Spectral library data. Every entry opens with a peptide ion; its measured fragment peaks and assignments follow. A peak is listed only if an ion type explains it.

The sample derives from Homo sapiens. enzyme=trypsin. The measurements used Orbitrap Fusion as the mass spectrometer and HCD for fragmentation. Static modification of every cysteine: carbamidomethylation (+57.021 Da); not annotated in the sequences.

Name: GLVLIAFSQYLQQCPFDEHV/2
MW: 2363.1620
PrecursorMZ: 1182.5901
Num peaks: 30
101.071 12 immonium Q
102.055 11 immonium E
120.081 41 immonium F
136.076 33 immonium Y
143.118 12 a_2
171.113 19 b_2
255.146 24 y_2
270.181 94 b_3
355.271 20 a_4
360.156 11 int(PFD)
383.265 84 b_4
384.189 14 y_3
468.354 11 a_5
496.351 26 b_5
499.215 15 y_4
530.241 11 int(LQQC)
567.388 24 b_6
714.459 14 b_7
743.336 100 y_6
903.364 75 y_7
1013.416 13 y_8-H2O
1014.405 30 y_8-NH3
1031.429 23 y_8
1092.602 14 b_10
1141.465 10 y_9-H2O
1142.459 37 y_9-NH3
1159.482 16 y_9
1272.569 31 y_10
1435.621 30 y_11
1650.731 13 y_13
Chance of being right: 99%

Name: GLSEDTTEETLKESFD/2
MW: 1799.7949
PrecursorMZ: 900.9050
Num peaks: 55
120.081 11 immonium F
143.118 9 a_2
171.113 3 b_2
207.113 6 int(SF-CO)
217.082 3 int(SE)
235.108 10 int(SF)
258.145 7 b_3
281.113 58 y_2
332.109 5 int(SED)
368.146 28 y_3
369.177 8 b_4-H2O
387.187 7 b_4
479.179 3 y_4-H2O
484.204 3 b_5-H2O
492.245 3 int(KESF)
497.188 31 y_4
502.215 15 b_5
585.252 7 b_6-H2O
603.264 16 b_6
607.273 3 y_5-H2O
625.284 78 y_5
686.298 9 b_7-H2O
704.310 14 b_7
708.331 2 b_13-H2O++
717.337 11 b_13++
738.367 32 y_6
751.847 25 b_14-H2O++
760.852 42 b_14++
772.334 8 y_13++
806.846 9 y_14-H2O++
815.343 12 b_8-H2O
815.852 43 y_14++
825.381 79 b_15-H2O++
833.352 13 b_8
834.386 66 b_15++
839.415 38 y_7
891.900 100 prec-H2O++
944.388 8 b_9-H2O
950.450 3 y_8-H2O
962.396 22 b_9
968.458 33 y_8
1045.434 8 b_10-H2O
1063.445 15 b_10
1097.500 24 y_9
1158.517 24 b_11-H2O
1176.527 35 b_11
1198.548 24 y_10
1299.598 19 y_11
1304.622 23 b_12
1414.626 12 y_12
1433.665 26 b_13
1502.685 4 b_14-H2O
1520.699 28 b_14
1543.671 3 y_13
1630.696 3 y_14
Chance of being right: 99%